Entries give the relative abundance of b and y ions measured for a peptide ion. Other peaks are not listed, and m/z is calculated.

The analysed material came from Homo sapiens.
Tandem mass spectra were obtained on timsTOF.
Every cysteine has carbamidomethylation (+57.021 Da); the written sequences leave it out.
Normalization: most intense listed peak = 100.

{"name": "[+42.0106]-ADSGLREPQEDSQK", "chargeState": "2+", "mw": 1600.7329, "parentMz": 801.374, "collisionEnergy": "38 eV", "Mz": [316.114,477.230,996.474,275.171,1125.517,362.203,960.427,831.384,771.363,1240.544], "i": [100,96,95,78,69,64,44,39,38,31], "ann": ["b3","y4","b9","y2","b10","y3","y8","y7","b7","b11"]}

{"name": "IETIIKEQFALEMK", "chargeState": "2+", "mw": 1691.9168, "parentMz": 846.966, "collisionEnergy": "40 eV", "Mz": [344.182,738.385,520.280,243.134,1236.666,1450.797,570.350,457.266,1123.582], "i": [100,75,42,36,30,27,26,18,17], "ann": ["b3","y6","y4","b2","y10","y12","b5","b4","y9"]}

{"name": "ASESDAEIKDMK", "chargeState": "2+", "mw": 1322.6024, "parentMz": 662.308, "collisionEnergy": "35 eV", "Mz": [490.178,278.153,1177.504,634.359,763.402,949.466,931.437,1036.498,521.275,393.180,1165.541,834.439,1046.464], "i": [100,58,51,48,43,43,40,38,35,33,26,22,18], "ann": ["b5","y2","b11","y5","y6","y8","b9","y9","y4","y3","y10","y7","b10"]}

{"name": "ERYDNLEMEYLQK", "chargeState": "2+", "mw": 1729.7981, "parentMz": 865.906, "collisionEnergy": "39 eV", "Mz": [275.171,551.319,388.255,680.361,1180.494,564.241,811.402,1456.641,1584.700,1167.571,920.411], "i": [100,72,71,67,59,57,56,41,34,29,24], "ann": ["y2","y4","y3","y5","b9","b4","y6","b11","b12","y9","b7"]}

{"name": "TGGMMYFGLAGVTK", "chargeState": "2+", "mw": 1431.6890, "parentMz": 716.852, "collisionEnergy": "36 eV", "Mz": [645.393,792.461,955.525,641.242,478.179,404.250,475.287,216.098,588.372,347.229,248.160,347.138,845.332,1274.627,1331.649,1217.606,1286.591,788.311,1086.565,1185.543,958.416,1086.475,1029.453], "i": [100,90,52,41,34,29,28,23,17,16,16,16,14,13,13,12,11,11,10,10,9,8,7], "ann": ["y7","y8","y9","b6","b5","y4","y5","b3","y6","y3","y2","b4","b8","y12","y13","y11","b13","b7","y10","b12","b9","b11","b10"]}